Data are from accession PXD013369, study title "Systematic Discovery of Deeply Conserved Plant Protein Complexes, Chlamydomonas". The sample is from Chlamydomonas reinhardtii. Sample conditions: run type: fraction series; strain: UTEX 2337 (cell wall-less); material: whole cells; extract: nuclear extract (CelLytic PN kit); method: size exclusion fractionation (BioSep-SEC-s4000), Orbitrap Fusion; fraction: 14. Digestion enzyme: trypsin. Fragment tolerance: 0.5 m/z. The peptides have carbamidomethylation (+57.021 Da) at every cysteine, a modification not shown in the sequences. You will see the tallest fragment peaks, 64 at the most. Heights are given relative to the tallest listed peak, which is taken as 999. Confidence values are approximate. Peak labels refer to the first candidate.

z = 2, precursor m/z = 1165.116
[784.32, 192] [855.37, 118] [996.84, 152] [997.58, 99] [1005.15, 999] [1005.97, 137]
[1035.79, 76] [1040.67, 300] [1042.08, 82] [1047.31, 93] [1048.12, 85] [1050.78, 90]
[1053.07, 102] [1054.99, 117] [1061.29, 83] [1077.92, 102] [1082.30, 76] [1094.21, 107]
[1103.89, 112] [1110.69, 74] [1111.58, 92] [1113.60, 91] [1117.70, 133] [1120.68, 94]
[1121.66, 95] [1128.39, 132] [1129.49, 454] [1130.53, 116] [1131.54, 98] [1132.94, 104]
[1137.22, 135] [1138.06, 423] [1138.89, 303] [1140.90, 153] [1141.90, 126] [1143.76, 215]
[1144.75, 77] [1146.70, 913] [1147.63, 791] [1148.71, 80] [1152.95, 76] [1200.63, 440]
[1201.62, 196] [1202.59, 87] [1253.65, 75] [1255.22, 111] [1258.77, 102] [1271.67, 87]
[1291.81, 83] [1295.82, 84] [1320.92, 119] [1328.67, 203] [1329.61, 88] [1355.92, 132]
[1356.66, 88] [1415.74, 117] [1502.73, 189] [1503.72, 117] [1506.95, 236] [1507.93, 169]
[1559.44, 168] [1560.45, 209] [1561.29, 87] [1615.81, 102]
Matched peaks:
m/z 1111.58: b12-H2O
m/z 1129.49: b12
m/z 1130.53: b12 M+1
m/z 1200.63: y12
m/z 1201.62: y12 M+1
m/z 1253.65: y13-H2O
m/z 1271.67: y13
m/z 1328.67: y14
m/z 1329.61: y14 M+1
m/z 1415.74: y15
m/z 1502.73: y16
m/z 1503.72: y16 M+1
m/z 1615.81: y17
Rank 1: LSALESLLSSGAGPADSAALTELR (0.90)
Chemical formula: C99H169N27O37
Monoisotopic mass: 2328.2173 Da
Share of listed intensity explained: 20%
Backbone bonds with an ion: 6 of 23
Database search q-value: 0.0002
From protein: Uncharacterized protein (CHLRE_11g482600v5, A0A2K3D8U2)
Location: 20-43
Organism: Chlamydomonas reinhardtii
Neutral mass: 2328.217 Da
Order not shown by the fragments: L1-L7, G13-R24